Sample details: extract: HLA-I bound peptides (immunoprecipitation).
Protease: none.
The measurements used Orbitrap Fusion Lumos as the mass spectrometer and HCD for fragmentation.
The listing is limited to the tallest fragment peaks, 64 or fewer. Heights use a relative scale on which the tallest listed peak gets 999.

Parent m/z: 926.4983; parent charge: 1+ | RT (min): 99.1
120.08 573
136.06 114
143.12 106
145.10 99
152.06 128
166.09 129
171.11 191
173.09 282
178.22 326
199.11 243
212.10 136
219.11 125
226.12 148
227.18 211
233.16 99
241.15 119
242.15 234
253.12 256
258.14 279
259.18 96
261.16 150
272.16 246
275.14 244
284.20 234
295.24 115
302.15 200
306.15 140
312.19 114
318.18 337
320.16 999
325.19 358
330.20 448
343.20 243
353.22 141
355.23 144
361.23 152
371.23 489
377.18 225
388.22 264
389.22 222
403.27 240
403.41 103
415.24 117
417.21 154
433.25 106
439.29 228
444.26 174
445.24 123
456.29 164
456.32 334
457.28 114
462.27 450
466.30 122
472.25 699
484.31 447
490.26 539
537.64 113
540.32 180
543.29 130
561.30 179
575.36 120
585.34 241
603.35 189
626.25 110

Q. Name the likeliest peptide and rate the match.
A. TAFLGIASF
Assignment confidence: very strong, 99%

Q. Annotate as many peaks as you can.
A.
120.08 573 immonium F
136.06 114 ?
143.12 106 ?
145.10 99 a2
152.06 128 ?
166.09 129 y1
171.11 191 ?
173.09 282 b2
178.22 326 ?
199.11 243 ?
212.10 136 ?
219.11 125 ?
226.12 148 ?
227.18 211 ?
233.16 99 ?
241.15 119 ?
242.15 234 internal GIA
253.12 256 y2
258.14 279 ?
259.18 96 ?
261.16 150 ?
272.16 246 internal IAS
275.14 244 ?
284.20 234 internal LGI
295.24 115 ?
302.15 200 ?
306.15 140 y3-18
312.19 114 ?
318.18 337 internal FLG
320.16 999 b3
325.19 358 ?
330.20 448 ?
343.20 243 ?
353.22 141 ?
355.23 144 internal LGIA
361.23 152 ?
371.23 489 ?
377.18 225 ?
388.22 264 ?
389.22 222 internal AFLG
403.27 240 ?
403.41 103 ?
415.24 117 b4-18
417.21 154 ?
433.25 106 b4
439.29 228 ?
444.26 174 ?
445.24 123 ?
456.29 164 ?
456.32 334 ?
457.28 114 ?
462.27 450 a5
466.30 122 ?
472.25 699 b5-18
484.31 447 ?
490.26 539 b5
537.64 113 ?
540.32 180 ?
543.29 130 ?
561.30 179 ?
575.36 120 a6
585.34 241 b6-18
603.35 189 b6
626.25 110 ?

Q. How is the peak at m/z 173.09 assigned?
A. Identity of m/z 173.09: b2 - the first 2 residues (TA), charge 1+.

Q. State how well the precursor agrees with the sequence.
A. Calculated m/z: 926.4982; error: +0.1 ppm.

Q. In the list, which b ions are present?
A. b2, b3, b4, b5 and b6.